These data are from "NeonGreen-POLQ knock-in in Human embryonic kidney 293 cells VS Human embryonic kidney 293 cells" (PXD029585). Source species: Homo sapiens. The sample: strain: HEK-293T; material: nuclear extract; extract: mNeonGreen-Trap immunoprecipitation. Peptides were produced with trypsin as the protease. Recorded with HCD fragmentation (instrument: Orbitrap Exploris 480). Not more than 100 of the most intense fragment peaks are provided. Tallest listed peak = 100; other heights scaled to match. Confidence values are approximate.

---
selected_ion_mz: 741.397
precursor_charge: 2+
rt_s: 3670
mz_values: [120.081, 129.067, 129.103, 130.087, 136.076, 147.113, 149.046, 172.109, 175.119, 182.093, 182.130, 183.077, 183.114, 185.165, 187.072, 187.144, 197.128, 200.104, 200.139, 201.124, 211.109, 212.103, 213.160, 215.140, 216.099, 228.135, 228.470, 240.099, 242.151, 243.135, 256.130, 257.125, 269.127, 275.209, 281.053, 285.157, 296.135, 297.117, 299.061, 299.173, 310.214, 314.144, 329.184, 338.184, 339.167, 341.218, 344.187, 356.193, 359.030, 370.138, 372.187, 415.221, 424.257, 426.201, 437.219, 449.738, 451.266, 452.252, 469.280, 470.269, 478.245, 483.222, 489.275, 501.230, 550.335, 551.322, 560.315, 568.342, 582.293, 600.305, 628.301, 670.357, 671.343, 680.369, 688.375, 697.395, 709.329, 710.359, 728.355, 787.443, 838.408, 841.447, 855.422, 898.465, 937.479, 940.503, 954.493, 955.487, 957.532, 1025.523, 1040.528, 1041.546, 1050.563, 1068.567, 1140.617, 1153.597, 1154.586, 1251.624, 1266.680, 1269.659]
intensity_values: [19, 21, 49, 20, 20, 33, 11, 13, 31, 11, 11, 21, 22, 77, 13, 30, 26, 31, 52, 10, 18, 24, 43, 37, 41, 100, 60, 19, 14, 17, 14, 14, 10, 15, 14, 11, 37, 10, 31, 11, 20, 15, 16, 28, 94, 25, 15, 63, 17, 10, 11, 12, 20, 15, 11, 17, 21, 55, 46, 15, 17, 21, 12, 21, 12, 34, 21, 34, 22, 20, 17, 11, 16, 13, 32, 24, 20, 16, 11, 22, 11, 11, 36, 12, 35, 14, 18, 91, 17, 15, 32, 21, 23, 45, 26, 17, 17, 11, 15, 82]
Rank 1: ITLEAVLNTTC[+47.9847]KK (40%)
Observed mass: 1480.779 Da
Ions assigned: 147.113 (y1 +K); 275.209 (y2 +K); 426.201 (y3 +C[+47.9847]); 628.301 (y5 +TT); 855.422 (y7 +LN); 954.493 (y8 +V); 1025.523 (y9 +A); 1154.586 (y10 +E); 215.140 (b2 +IT); 129.103 (y1-H2O); 130.087 (y1-NH3); 838.408 (y7-NH3); 937.479 (y8-NH3); 197.128 (b2-H2O); 310.214 (b3-H2O); 187.144 (a2)